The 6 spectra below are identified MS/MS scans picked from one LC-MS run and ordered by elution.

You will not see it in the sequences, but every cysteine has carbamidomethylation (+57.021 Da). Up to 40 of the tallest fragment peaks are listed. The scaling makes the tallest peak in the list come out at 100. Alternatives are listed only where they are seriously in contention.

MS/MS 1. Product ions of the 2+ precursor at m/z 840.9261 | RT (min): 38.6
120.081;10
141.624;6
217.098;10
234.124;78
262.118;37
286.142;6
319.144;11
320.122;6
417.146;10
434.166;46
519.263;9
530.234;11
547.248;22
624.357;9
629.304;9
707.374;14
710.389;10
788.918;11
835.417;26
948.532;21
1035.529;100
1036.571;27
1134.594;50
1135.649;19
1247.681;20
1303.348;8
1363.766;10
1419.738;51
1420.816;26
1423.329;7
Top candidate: NFGDLVSIQSESEKK (90%)
Modifications: none | Taxon: Homo sapiens | Observed mass: 1679.838 Da
Annotated peaks: 120.081 -> imm F | 234.124 -> a2+ | 262.118 -> b2+ | 319.144 -> b3+ | 320.122 -> internal FGD | 417.146 -> b4-NH3+ | 434.166 -> b4+ | 530.234 -> b5-NH3+ | 547.248 -> b5+ | 624.357 -> y11++ | 629.304 -> b6-NH3+ | 835.417 -> y7+ | 1035.529 -> y9+ | 1134.594 -> y10+ | 1247.681 -> y11+ | 1419.738 -> y13+

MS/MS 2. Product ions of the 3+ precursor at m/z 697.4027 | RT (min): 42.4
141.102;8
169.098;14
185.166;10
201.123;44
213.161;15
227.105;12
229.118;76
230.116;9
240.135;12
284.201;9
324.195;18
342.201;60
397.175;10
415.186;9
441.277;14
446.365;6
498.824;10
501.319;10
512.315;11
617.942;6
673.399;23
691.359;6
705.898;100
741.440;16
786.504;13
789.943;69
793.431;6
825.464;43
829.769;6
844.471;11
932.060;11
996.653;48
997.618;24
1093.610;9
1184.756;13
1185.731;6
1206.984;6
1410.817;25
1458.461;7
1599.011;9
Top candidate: EVLVAPAPESTPIITAPTRK (90%)
Modifications: none | Taxon: Homo sapiens | Observed mass: 2089.186 Da
Annotated peaks: 141.102 -> internal AP-CO | 169.098 -> internal AP | 185.166 -> internal VL-CO | 201.123 -> a2+ | 213.161 -> internal VL | 229.118 -> b2+ | 240.135 -> internal APA | 324.195 -> b3-H2O+ | 342.201 -> b3+ | 441.277 -> b4+ | 501.319 -> y4+ | 512.315 -> b5+ | 673.399 -> y6+ | 705.898 -> y13++ | 789.943 -> y15++ | 825.464 -> y16++ | 1410.817 -> y13+

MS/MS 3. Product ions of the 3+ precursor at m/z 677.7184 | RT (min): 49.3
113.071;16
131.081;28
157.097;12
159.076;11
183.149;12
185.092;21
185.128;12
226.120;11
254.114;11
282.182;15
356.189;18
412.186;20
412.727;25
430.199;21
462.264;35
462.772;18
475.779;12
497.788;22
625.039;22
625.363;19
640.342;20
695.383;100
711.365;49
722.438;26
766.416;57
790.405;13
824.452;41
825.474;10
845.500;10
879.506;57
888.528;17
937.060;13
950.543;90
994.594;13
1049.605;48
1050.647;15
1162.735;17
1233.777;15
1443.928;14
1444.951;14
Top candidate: GTPSSSAPLALVALAPHSVQK (90%)
Modifications: none | Taxon: Homo sapiens | Observed mass: 2030.133 Da
Annotated peaks: 131.081 -> a2+ | 157.097 -> internal PS-CO | 159.076 -> b2+ | 185.092 -> internal PS | 185.128 -> internal LA | 282.182 -> internal APL | 412.186 -> b5-H2O+ | 430.199 -> b5+ | 475.779 -> y9++ | 695.383 -> y6+ | 722.438 -> y14++ | 766.416 -> y7+ | 879.506 -> y8+ | 950.543 -> y9+ | 1049.605 -> y10+

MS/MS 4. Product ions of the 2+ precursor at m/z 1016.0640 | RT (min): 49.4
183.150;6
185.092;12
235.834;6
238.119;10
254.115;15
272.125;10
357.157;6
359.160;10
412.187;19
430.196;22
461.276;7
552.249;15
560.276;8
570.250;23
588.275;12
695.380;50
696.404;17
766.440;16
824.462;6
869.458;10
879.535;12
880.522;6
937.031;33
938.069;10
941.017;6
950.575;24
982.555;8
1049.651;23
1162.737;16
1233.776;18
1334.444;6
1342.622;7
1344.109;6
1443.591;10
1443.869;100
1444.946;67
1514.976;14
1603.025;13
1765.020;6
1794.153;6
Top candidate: GTPSSSAPLALVALAPHSVQK (90%)
Modifications: none | Taxon: Homo sapiens | Observed mass: 2030.113 Da
Annotated peaks: 238.119 -> b3-H2O+ | 254.115 -> internal PSS-H2O | 272.125 -> internal PSS | 412.187 -> b5-H2O+ | 430.196 -> b5+ | 461.276 -> y4+ | 570.250 -> b7-H2O+ | 695.380 -> y6+ | 937.031 -> y19++ | 1443.869 -> y14+

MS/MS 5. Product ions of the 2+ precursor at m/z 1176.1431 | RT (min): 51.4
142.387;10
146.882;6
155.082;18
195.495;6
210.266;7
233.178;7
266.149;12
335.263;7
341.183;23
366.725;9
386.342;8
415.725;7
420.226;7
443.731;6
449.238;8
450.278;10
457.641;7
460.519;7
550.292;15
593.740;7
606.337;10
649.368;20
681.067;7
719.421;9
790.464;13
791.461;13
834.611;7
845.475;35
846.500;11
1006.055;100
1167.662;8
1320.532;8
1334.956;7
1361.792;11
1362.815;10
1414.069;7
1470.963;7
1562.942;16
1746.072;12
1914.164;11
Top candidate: GPVSPPAALSLSTQSLPVVTSSQK (90%)
Modifications: none | Taxon: Homo sapiens | Observed mass: 2350.272 Da
Annotated peaks: 155.082 -> b2+ | 266.149 -> internal PPA | 341.183 -> b4+ | 420.226 -> b5-H2O+ | 449.238 -> y4+ | 550.292 -> y5+ | 845.475 -> y8+ | 1006.055 -> y20++

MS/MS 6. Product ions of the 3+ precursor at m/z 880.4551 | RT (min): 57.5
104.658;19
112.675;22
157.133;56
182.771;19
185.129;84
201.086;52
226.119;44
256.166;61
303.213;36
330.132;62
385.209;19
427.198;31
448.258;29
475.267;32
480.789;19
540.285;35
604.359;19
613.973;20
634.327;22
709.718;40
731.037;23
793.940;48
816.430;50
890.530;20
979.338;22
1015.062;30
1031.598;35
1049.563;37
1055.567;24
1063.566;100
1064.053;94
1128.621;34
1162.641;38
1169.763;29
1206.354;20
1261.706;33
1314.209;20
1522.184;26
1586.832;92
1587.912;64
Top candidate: ALAEEPQNSLPDIVIWM(ox)LQGDKR (90%)
Modifications: oxidation on M17 | Taxon: Homo sapiens | Observed mass: 2638.343 Da
Annotated peaks: 157.133 -> a2+ | 185.129 -> b2+ | 256.166 -> b3+ | 303.213 -> y2+ | 330.132 -> internal AEE | 385.209 -> b4+ | 427.198 -> internal PQNS | 475.267 -> y4+ | 1063.566 -> y18++ | 1586.832 -> y13+

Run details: The sample was taken from Homo sapiens. The protein sample was treated with trypsin for digestion. The fragmentation method was HCD.